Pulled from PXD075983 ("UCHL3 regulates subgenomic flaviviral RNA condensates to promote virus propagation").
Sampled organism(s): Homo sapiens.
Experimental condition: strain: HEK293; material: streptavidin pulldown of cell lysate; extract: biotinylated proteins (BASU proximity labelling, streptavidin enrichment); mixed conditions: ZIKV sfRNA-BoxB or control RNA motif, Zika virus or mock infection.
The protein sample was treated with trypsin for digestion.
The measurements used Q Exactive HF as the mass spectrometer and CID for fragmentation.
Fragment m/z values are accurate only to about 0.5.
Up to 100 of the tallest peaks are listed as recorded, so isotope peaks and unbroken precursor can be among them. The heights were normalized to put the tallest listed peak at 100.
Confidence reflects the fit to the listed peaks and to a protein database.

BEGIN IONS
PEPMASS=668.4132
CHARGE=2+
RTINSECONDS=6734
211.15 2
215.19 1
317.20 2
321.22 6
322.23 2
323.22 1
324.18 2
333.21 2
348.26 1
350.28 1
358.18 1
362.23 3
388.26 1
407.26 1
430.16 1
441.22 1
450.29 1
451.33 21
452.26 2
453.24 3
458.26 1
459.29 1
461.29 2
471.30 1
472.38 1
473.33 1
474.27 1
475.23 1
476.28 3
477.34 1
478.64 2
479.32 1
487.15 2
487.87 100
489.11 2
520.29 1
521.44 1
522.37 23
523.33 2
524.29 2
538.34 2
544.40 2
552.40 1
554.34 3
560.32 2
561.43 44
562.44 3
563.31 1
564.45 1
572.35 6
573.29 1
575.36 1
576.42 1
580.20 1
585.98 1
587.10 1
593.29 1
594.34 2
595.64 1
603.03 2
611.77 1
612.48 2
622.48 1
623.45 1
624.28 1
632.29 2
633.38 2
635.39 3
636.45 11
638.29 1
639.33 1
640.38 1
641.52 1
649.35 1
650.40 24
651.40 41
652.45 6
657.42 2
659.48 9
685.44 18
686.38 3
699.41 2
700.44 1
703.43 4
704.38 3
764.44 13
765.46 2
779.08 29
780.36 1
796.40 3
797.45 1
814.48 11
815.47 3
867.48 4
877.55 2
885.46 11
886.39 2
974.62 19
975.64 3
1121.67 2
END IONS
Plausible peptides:
1. TLFPLIEAK(tmtpro) 0.99
Elemental formula: C58[13C]7H107N11[15N]2O16; Calculated monoisotopic mass: 1334.8134 Da; Precursor mass error: -1.2 ppm; Share of listed intensity explained: 67%; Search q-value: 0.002; Species: Homo sapiens; Observed mass: 1334.812 Da
Peak annotations: 451.33 (y1) | 522.37 (y2) | 651.40 (y3) | 764.44 (y4) | 974.62 (y6) | 487.87 (y6++) | 561.43 (y7++) | 362.23 (b3) | 572.35 (b5) | 685.44 (b6) | 814.48 (b7) | 885.46 (b8) | 554.34 (b5-H2O) | 796.40 (b7-H2O) | 867.48 (b8-H2O) | 659.48 (precursor-H2O++) | 452.26 (y1 isotope) | 523.33 (y2 isotope) | 573.29 (b5 isotope) | 652.45 (y3 isotope) | 686.38 (b6 isotope) | 765.46 (y4 isotope) | 797.45 (b7-H2O isotope) | 815.47 (b7 isotope) | 886.39 (b8 isotope) | 975.64 (y6 isotope)